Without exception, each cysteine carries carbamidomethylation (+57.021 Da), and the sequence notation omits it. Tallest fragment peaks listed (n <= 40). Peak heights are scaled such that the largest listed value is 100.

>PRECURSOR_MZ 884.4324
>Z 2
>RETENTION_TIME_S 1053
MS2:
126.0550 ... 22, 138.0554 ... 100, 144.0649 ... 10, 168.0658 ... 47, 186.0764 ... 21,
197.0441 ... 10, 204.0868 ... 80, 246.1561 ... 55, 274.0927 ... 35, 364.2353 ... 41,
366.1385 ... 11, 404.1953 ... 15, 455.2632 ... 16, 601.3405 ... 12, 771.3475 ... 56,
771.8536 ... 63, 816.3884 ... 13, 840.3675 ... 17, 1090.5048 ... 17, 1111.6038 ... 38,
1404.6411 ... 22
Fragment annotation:
  246.1561 y2 +AR
  840.3675 y7
  1090.5048 y9 +HI
  1404.6411 y13
  771.3475 y14 2+ +H
  364.2353 b3 +LIH
  771.8536 y14 2+ M+1
Likeliest peptide: LIHEGGAHIYVCGDAR (strong, 90%)
PTMs: only the fixed ones | Elemental formula: C76H118N24O23S | Precursor error: -1.1 ppm | Cleavages seen: 5 of 15 | Source protein: NADPH--cytochrome P450 reductase (Por, P37040) | Protein's organism: Mus musculus | Neutral mass: 1766.850 Da | Order taken from the database: E4-A7, H8-I9, Y10-D14, A15-R16

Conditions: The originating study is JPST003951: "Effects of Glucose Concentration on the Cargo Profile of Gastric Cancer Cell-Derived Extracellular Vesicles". Organism: Mus musculus. Conditions of this sample: strain: GAN-KP gastric cancer cells; material: extracellular vesicles from conditioned medium. enzyme=trypsin. These spectra were measured on Q Exactive.